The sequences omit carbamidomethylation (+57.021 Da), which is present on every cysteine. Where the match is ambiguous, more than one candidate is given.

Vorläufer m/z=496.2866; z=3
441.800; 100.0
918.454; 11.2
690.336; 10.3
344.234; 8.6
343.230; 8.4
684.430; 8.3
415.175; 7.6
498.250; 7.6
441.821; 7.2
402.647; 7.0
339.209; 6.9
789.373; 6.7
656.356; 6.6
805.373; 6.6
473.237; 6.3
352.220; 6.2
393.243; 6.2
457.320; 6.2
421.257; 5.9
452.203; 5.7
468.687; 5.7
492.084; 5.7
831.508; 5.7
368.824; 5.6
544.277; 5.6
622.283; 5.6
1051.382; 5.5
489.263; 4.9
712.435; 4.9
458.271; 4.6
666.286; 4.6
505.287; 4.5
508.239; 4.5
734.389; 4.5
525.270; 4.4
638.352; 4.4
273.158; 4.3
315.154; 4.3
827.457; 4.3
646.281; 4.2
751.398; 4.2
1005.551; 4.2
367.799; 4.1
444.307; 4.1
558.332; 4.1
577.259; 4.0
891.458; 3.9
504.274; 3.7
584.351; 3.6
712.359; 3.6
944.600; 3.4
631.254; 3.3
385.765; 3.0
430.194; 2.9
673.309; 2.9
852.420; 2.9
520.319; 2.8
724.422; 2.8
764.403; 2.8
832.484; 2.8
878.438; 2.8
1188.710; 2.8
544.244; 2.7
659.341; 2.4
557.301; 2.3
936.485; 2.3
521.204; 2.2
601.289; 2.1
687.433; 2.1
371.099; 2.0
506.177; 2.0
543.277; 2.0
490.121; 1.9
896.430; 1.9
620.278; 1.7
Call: LDADKIFDLLPVK
Certainty: probable
Mass error: -4.2 ppm
Neutral mass: 1485.838 Da
Residues the ladder does not order: L1-D4, P11-K13
What each peak is: 343.23 -> y3, 684.43 -> y6, 831.51 -> y7, 944.60 -> y8, 415.18 -> b4, 543.28 -> b5, 656.36 -> b6, 918.45 -> b8, 525.27 -> b5-H2O, 638.35 -> b6-H2O

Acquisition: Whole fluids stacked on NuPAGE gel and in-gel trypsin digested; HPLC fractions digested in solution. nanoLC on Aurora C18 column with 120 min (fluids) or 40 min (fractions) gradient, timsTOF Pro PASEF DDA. The sample was digested using trypsin. Acquired on timsTOF Pro.